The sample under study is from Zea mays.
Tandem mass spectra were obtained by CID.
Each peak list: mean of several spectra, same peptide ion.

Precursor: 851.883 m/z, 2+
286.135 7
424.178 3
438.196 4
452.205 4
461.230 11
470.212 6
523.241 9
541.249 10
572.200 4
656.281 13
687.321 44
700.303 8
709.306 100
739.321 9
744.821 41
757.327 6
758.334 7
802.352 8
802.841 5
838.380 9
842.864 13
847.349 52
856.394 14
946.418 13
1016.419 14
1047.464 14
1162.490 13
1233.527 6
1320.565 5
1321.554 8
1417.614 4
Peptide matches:
1) VDAPSADTVC(cam)PEGQEK (0.99)
Calculated monoisotopic mass: 1701.7516 Da
Assigned peaks: 286.135 [b3] | 452.205 [b5-H2O] | 461.230 [y4] | 470.212 [b5] | 523.241 [b6-H2O] | 541.249 [b6] | 656.281 [b7] | 687.321 [y6] | 700.303 [y13-H2O^2+] | 709.306 [y13^2+] | 739.321 [b8-H2O] | 744.821 [y14^2+] | 757.327 [b8] | 838.380 [b9-H2O] | 842.864 [precursor-H2O^2+] | 847.349 [y7] | 856.394 [b9] | 946.418 [y8] | 1016.419 [b10] | 1047.464 [y9] | 1162.490 [y10] | 1233.527 [y11] | 1320.565 [y12] | 1321.554 [y12 M+1] | 1417.614 [y13]